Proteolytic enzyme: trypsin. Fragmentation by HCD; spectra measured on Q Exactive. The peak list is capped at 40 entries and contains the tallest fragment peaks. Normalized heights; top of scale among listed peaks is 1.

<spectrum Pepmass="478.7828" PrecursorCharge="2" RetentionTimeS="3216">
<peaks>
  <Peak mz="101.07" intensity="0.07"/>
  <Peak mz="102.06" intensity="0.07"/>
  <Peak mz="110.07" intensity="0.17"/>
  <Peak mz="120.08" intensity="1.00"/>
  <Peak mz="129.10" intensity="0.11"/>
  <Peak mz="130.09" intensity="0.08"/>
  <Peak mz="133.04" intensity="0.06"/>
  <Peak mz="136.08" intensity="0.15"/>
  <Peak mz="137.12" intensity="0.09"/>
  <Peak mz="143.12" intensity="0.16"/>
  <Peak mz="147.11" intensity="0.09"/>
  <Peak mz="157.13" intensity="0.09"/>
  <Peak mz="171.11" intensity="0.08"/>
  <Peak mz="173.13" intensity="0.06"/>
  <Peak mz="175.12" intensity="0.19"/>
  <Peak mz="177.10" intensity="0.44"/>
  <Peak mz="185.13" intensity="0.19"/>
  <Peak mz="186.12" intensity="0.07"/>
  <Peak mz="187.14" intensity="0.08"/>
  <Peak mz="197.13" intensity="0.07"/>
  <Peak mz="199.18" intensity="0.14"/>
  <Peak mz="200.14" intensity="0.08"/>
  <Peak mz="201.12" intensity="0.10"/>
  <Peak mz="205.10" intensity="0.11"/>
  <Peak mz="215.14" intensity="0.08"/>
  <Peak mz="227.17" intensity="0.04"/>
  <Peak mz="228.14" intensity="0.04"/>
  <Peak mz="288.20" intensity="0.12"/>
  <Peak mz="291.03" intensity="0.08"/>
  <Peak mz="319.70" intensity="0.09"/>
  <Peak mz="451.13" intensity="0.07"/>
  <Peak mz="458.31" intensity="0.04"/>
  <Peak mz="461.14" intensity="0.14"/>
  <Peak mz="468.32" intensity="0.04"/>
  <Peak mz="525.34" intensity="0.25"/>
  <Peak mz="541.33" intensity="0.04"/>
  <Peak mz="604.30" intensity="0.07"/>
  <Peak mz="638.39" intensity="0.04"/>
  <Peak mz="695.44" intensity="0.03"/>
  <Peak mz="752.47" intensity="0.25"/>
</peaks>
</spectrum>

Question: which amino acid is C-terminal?
R, arginine.

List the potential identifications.
- GFGGIGGILR[+10.0083]	0.99

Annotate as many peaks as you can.
120.08 (imm. F) | 143.12 (internal GI-CO) | 171.11 (internal GI) | 177.10 (a_2+) | 185.13 (y_1+) | 199.18 (internal IL-CO) | 205.10 (b_2+) | 227.17 (internal IL) | 228.14 (internal GGI) | 468.32 (y_4+) | 525.34 (y_5+) | 695.44 (y_7+) | 752.47 (y_8+)

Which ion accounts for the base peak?
The ion observed at m/z 120.08 is imm. F. It represents the immonium ion of phenylalanine.